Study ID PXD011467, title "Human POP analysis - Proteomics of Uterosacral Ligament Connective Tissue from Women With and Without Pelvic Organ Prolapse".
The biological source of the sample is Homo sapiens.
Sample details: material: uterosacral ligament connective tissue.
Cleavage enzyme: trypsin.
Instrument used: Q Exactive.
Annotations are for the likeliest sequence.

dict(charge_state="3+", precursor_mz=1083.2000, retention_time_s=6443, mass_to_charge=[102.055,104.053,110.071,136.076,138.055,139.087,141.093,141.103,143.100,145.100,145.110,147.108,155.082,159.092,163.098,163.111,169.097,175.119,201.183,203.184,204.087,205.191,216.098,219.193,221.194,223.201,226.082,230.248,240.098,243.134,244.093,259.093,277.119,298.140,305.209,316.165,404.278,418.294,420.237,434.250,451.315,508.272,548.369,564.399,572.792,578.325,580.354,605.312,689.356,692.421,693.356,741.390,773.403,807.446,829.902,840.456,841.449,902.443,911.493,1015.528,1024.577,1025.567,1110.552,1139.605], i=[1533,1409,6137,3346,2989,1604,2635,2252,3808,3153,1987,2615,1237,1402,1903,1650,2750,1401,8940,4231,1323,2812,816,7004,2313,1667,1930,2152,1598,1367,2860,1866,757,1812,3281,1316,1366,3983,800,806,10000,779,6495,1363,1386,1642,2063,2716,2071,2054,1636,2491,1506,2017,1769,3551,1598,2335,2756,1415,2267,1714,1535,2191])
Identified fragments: 418.294 is b1, 578.325 is b2, 741.390 is b3, 840.456 is b4, 911.493 is b5, 1024.577 is b6, 1139.605 is b7, 102.055 is imm(E), 104.053 is imm(M), 136.076 is imm(Y)
Leading candidate: [+304.2054]-LC[+57.0215]YVALDFENEM[+15.9949]ATAASSSSLEK[+304.2054]S [0.90]
Chemical formula: C125[13C]14H223N33[15N]2O49S2; Share of listed intensity explained: 16%; Bonds covered: 7 of 23; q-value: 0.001; Neutral mass: 3246.578 Da; Cleavage: one end was not made by the enzyme; Residues the ladder does not order: F8-S24